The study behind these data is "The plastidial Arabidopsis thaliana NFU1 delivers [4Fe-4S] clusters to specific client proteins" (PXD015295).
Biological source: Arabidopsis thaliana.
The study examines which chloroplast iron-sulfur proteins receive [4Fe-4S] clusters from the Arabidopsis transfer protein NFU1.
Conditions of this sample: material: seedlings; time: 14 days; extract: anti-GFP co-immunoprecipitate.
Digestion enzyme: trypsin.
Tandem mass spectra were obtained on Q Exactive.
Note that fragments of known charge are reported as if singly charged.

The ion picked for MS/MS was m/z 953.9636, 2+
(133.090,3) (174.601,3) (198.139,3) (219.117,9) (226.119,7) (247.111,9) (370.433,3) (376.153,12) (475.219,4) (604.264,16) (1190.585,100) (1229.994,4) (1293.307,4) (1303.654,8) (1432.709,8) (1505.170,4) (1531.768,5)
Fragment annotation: y10 = 1190.585, y11 = 1303.654, y12 = 1432.709, y13 = 1531.768, b2 = 247.111, b3 = 376.153, b4 = 475.219, b5 = 604.264, a2 = 219.117, int PQ = 226.119
Rank 1: M(+15.99)VEVEIPQSLFEEQGR (high)
Chemical formula: C82H131N21O29S
Theoretical neutral mass: 1905.9142 Da
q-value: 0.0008
Protein: Trigger factor-like protein TIG, Chloroplastic (TIG, Q8S9L5)
Organism: Arabidopsis thaliana
Precursor neutral mass: 1905.913 Da